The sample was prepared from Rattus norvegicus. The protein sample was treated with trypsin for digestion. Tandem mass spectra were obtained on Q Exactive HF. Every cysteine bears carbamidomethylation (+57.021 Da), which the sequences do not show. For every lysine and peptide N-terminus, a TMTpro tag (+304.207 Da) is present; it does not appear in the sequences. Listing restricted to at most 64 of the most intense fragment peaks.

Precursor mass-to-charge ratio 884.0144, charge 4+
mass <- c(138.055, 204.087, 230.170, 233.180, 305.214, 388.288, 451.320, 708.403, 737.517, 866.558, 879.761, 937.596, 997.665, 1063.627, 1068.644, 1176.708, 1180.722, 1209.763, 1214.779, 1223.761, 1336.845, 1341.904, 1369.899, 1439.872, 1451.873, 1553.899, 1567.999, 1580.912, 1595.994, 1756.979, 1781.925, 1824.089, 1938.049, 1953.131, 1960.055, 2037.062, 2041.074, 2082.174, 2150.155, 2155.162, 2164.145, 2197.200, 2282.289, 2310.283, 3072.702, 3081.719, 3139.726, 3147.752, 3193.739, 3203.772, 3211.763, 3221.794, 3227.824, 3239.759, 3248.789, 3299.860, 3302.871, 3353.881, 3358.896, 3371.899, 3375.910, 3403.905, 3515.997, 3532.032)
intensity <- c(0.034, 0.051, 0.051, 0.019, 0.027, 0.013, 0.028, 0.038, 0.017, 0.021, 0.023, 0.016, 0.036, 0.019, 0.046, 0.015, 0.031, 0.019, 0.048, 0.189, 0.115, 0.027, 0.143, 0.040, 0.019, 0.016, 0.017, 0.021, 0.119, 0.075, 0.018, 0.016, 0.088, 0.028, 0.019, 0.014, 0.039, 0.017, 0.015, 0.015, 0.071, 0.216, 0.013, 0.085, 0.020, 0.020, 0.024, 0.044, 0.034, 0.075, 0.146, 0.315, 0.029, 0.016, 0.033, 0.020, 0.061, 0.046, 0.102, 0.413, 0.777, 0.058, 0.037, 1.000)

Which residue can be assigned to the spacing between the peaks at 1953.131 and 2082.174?
For a gap of 129.043, the match is glutamate (E), with residue mass 129.043.

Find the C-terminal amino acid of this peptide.
K = lysine.

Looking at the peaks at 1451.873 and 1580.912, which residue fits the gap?
A difference of 129.039 is observed; it matches glutamate (E), residue mass 129.043.

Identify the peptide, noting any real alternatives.
KEAKPEPMEEDLPENKK (prob. 99%)

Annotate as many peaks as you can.
b11 (2197.200); y5 (1223.761); b4 (1369.899); b6 (1595.994); y6 (1336.845); y11 (1938.049); b12 (2310.283); y13 (2164.145); y3 (997.665); y1 (451.320); b9 (1953.131); a4 (1341.904); whole tag (305.214); p-17^4 (879.761); y8 (1580.912); b2 (866.558); y7 (1451.873); a6 (1567.999); b1 (737.517); b10 (2082.174); b3 (937.596); b8 (1824.089); a12 (2282.289)

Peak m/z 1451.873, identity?
The peak at m/z 1451.873 comes from y7, that is, the last 7 residues (DLPENKK), charge 1+.

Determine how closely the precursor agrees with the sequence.
The m/z should be 884.0145 in theory, so the error is -0.1 ppm.